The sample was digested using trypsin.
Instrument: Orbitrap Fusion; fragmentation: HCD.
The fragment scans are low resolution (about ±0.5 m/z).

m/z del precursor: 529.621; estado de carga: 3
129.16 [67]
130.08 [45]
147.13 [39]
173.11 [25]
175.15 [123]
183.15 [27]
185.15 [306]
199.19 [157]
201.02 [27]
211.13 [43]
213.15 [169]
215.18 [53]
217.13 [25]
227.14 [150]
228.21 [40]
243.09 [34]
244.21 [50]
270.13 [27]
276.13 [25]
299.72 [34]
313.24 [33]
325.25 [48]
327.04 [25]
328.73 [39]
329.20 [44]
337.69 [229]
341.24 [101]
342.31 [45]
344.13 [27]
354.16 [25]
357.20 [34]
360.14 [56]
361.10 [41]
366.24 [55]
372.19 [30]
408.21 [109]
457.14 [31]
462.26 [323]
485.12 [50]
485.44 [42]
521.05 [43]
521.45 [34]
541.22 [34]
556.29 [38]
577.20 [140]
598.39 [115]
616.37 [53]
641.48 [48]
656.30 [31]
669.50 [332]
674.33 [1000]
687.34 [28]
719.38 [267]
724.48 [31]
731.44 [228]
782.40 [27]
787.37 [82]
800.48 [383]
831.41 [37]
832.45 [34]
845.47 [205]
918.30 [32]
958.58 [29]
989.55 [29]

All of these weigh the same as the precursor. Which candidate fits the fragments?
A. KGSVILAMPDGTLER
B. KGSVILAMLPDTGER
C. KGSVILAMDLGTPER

Which one? B, KGSVILAMLPDTGER.

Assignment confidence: confident, 99%
Labelled peaks: [(175.15, "y1"), (299.72, "b6++"), (337.69, "y6++"), (372.19, "b4"), (462.26, "y4"), (485.44, "b5"), (577.20, "y5"), (598.39, "b6"), (656.30, "y6-H2O"), (669.50, "b7"), (674.33, "y6"), (787.37, "y7"), (800.48, "b8"), (989.55, "y9")]